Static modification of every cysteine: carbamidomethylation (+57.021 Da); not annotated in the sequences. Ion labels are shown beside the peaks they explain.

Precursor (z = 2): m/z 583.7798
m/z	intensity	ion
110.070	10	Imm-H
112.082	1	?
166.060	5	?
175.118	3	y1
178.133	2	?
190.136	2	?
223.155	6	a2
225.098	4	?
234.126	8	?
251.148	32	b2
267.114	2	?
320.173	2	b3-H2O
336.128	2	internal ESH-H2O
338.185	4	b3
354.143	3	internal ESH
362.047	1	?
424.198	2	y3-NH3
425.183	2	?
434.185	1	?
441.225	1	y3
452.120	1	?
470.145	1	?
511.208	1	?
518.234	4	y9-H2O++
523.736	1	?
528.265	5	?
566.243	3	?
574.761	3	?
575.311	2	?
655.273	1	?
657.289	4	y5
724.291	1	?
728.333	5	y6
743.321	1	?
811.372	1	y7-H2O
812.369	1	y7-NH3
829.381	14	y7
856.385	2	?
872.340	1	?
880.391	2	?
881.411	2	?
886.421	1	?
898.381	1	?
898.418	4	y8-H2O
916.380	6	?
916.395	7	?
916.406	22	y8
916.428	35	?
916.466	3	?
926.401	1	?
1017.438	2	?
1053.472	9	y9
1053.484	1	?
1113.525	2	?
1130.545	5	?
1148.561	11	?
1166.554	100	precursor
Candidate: LHSTAESHER
Probability correct: 99%
Elemental formula: C47H75N17O18
Calculated mass: 1165.5476 Da
Error: -2.2 ppm
Share of listed intensity explained: 63%
Cleavages seen: 7 of 9

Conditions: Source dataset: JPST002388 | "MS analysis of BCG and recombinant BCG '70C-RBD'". Conditions of this sample: organism: Mycobacterium bovis BCG; medium: Sauton medium; extract: SDS-PAGE gel band, in-gel trypsin digest. For digestion, trypsin was used. MS used: TripleTOF 5600.